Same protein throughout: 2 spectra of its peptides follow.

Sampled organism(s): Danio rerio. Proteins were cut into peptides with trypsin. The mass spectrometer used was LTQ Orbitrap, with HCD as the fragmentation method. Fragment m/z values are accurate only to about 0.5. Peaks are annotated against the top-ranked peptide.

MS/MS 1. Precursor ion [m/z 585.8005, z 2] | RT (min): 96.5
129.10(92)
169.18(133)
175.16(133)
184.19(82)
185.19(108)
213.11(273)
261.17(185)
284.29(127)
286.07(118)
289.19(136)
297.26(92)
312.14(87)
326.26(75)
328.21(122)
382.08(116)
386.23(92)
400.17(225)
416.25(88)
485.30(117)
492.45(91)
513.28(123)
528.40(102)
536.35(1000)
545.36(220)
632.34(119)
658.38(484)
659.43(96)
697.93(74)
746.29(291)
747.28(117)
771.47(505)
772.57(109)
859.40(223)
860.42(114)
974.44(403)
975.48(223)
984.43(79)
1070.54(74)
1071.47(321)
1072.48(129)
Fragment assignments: 175.16 y1 +R | 485.30 y3 +FY | 632.34 y4 +F | 746.29 y5 +N | 859.40 y6 +I | 974.44 y7 +D | 1071.47 y8 +P | 536.35 y8^2 | 312.14 b3 +VPD | 169.18 a2 | 747.28 y5 M+1 | 860.42 y6 M+1 | 975.48 y7 M+1 | 1072.48 y8 M+1
Assignment: VPDINFFYR (0.99)

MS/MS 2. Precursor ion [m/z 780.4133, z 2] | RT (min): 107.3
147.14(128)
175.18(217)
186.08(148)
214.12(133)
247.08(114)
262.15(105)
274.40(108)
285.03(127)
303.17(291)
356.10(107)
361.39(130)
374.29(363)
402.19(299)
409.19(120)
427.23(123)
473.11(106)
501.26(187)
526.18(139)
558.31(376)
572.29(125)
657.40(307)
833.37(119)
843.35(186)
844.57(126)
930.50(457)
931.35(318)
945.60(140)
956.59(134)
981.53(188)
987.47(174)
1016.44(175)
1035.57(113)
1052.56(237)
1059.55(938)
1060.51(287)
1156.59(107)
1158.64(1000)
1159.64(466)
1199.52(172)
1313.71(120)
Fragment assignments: 175.18 y1 +R | 558.31 y5 | 657.40 y6 +V | 843.35 y7 +W | 930.50 y8 +S | 1059.55 y9 +E | 1158.64 y10 +V | 303.17 b3 +STN | 402.19 b4 +V | 285.03 b3-H2O | 1156.59 b11-NH3 | 374.29 a4 | 501.26 y4 or b5 | 931.35 y8 M+1 | 1060.51 y9 M+1 | 1159.64 y10 M+1
Assignment: STNVVESWVGNIVR (0.99)

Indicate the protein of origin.
Endosome/lysosome-associated apoptosis and autophagy regulator family member 2 isoform X1 (elapor2b, A0A8M2BBU3).

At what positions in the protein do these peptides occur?
STNVVESWVGNIVR (505-518), VPDINFFYR (779-787).

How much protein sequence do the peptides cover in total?
Of 1005 residues, they cover 23 (2%).